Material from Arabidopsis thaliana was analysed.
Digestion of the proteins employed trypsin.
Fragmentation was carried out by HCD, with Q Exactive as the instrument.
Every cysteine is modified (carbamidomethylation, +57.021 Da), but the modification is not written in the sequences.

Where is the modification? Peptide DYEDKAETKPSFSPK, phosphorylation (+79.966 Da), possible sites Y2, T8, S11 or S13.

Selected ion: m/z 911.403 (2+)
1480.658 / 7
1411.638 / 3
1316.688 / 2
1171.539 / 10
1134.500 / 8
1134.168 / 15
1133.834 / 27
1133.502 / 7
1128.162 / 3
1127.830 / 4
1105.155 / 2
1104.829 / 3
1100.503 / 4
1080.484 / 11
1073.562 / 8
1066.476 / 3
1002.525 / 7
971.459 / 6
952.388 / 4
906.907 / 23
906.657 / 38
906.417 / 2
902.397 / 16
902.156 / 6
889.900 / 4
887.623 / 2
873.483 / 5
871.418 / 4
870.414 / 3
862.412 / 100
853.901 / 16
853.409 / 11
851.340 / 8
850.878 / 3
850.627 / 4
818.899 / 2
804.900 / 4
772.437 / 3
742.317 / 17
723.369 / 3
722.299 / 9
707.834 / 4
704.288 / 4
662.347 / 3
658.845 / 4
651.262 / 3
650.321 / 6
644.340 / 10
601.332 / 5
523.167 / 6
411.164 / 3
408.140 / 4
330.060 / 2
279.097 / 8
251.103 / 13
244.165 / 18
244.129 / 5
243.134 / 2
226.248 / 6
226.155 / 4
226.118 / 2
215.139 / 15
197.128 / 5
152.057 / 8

S13 carries the modification: DYEDKAETKPSFS[Phospho]PK. y3 at 411.164 and b12 at 1411.638 will fit S13 but will not fit S11. Ion evidence (y6 at 742.317, b8 at 952.388 and b9 at 1080.484) fits S13, not T8. The assignment to S13 agrees with y6 at 742.317, b9 at 1080.484 and y10 at 1171.539, while the assignment to Y2 does not.

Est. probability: 99%
Ions assigned: 226.155 = y2-H2O | 244.129 = DK internal | 244.165 = y2 | 251.103 = a2 | 279.097 = b2 | 408.140 = b3 | 411.164 = y3 | 523.167 = b4 | 601.332 = y11-H3PO4²⁺ | 644.340 = y6-H3PO4 | 650.321 = y11²⁺ | 651.262 = b5 | 658.845 = y12-H3PO4²⁺ | 704.288 = b6-H2O | 707.834 = y12²⁺ | 722.299 = b6 | 723.369 = y13-H3PO4²⁺ | 742.317 = y6 | 772.437 = y7-H3PO4 | 804.900 = y14-H3PO4²⁺ | 851.340 = b7 | 862.412 = parent-H3PO4²⁺ | 870.414 = y7 | 873.483 = y8-H3PO4 | 902.397 = parent-H2O²⁺ | 952.388 = b8 | 971.459 = y8 | 1002.525 = y9-H3PO4 | 1073.562 = y10-H3PO4 | 1080.484 = b9 | 1100.503 = y9 | 1171.539 = y10 | 1316.688 = y12-H3PO4 | 1411.638 = b12 | 1480.658 = b13-H3PO4